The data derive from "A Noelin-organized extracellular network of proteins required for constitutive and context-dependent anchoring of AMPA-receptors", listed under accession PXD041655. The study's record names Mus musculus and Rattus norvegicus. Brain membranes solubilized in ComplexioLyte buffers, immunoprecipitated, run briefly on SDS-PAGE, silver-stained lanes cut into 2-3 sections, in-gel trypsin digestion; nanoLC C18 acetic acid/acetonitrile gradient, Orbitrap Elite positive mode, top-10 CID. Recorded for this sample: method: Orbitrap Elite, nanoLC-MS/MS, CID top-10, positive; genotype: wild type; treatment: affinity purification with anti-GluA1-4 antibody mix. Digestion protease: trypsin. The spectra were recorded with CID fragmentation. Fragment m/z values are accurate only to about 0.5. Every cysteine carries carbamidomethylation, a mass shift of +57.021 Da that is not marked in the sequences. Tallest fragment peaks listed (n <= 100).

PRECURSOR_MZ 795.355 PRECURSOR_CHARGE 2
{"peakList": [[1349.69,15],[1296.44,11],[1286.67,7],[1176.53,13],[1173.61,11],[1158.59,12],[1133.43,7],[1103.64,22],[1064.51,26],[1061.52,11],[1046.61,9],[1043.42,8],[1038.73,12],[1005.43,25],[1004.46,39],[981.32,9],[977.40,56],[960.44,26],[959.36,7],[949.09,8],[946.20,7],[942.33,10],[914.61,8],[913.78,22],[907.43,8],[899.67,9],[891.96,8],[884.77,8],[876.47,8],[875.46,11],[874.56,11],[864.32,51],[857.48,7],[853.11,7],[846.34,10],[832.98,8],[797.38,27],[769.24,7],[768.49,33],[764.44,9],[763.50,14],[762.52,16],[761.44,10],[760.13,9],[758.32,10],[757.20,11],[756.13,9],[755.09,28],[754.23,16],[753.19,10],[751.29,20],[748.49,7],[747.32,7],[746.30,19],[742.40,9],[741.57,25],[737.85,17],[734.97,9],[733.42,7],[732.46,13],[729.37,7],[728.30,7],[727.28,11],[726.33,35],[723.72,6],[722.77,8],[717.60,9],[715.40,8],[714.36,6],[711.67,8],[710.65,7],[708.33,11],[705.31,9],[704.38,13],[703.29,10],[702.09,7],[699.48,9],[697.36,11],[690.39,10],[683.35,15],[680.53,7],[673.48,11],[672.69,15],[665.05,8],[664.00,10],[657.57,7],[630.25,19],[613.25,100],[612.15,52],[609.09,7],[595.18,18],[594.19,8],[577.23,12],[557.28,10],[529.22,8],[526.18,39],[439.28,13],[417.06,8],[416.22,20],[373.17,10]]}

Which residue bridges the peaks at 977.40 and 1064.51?
Subtraction gives 87.11, which matches the residue mass of serine (S) (87.03).

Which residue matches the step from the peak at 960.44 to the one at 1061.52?
They sit 101.08 apart, and that matches threonine (T) (residue mass 101.05).

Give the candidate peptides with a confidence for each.
(fo)-QEQDTYALSSYTR [fairly confident, 90%]

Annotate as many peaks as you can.
439.28 = y3, 526.18 = y4, 613.25 = y5, 726.33 = y6, 797.38 = y7, 960.44 = y8, 1061.52 = y9, 1176.53 = y10, 529.22 = b4, 630.25 = b5, 864.32 = b7, 977.40 = b8, 1064.51 = b9, 1043.42 = y9-H2O, 612.15 = b5-H2O, 846.34 = b7-H2O, 959.36 = b8-H2O, 1133.43 = b10-H2O, 1296.44 = b11-H2O, 708.33 = y6-H2O or y12-H2O^2, 727.28 = y6 iso1

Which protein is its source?
Acetyl-CoA acetyltransferase, mitochondrial (Acat1, Q8QZT1, Mus musculus), residues 206 to 218.

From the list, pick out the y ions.
y3, y4, y5, y6, y7, y8, y9 and y10.

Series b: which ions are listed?
b4, b5, b7, b8 and b9.